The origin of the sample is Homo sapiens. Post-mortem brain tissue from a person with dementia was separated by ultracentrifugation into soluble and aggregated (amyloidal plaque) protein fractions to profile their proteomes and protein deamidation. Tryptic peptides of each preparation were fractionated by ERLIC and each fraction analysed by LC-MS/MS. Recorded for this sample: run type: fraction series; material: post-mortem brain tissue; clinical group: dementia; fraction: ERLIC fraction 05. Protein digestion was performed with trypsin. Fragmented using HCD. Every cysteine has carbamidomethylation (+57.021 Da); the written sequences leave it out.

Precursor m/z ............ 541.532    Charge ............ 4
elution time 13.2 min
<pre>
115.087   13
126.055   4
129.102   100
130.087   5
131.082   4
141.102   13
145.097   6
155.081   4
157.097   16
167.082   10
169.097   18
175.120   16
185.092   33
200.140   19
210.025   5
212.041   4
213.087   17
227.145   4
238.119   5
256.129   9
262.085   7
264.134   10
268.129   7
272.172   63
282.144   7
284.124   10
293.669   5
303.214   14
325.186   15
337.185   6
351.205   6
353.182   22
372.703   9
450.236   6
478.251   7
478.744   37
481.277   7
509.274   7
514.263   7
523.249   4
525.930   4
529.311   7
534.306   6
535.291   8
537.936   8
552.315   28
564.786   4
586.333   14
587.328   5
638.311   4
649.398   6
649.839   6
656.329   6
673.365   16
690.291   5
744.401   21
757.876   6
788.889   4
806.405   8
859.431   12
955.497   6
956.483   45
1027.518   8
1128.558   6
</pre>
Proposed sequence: AKPSPAPPSTTTAPDASGPQ(deam)KR
Match confidence: 99%
PTMs: deamidation on Q20; Calculated mass: 2162.0968 Da; Protein match: Peroxisomal biogenesis factor 19 (PEX19, P40855); Taxon: Homo sapiens
Ions assigned:
<pre>
115.087   13 [n/a]
126.055   4 [n/a]
129.102   100 [n/a]
130.087   5 [n/a]
131.082   4 [n/a]
141.102   13 [PA-CO internal]
145.097   6 [n/a]
155.081   4 [GP internal]
157.097   16 [PS-CO internal]
167.082   10 [PS-H2O internal]
169.097   18 [PA internal]
175.120   16 [y1]
185.092   33 [PS internal]
200.140   19 [b2]
210.025   5 [n/a]
212.041   4 [n/a]
213.087   17 [PD internal]
227.145   4 [n/a]
238.119   5 [SPA-H2O internal]
256.129   9 [SPA internal]
262.085   7 [n/a]
264.134   10 [PSP-H2O internal]
268.129   7 [n/a]
272.172   63 [n/a]
282.144   7 [PSP internal]
284.124   10 [APD internal]
293.669   5 [y5++]
303.214   14 [y2]
325.186   15 [b7++]
337.185   6 [y6++]
351.205   6 [n/a]
353.182   22 [PSPA internal]
372.703   9 [y7++]
450.236   6 [PSPAP internal]
478.251   7 [n/a]
478.744   37 [y9++]
481.277   7 [b5]
509.274   7 [b11-H2O++]
514.263   7 [y10++]
523.249   4 [n/a]
525.930   4 [n/a]
529.311   7 [y4]
534.306   6 [b6-H2O]
535.291   8 [b6-NH3]
537.936   8 [y16+++]
552.315   28 [b6]
564.786   4 [y11++]
586.333   14 [y5]
587.328   5 [n/a]
638.311   4 [n/a]
649.398   6 [n/a]
649.839   6 [n/a]
656.329   6 [y6-NH3]
673.365   16 [y6]
690.291   5 [n/a]
744.401   21 [y7]
757.876   6 [y15++]
788.889   4 [n/a]
806.405   8 [y16++]
859.431   12 [y8]
955.497   6 [n/a]
956.483   45 [y9]
1027.518   8 [y10]
1128.558   6 [y11]
</pre>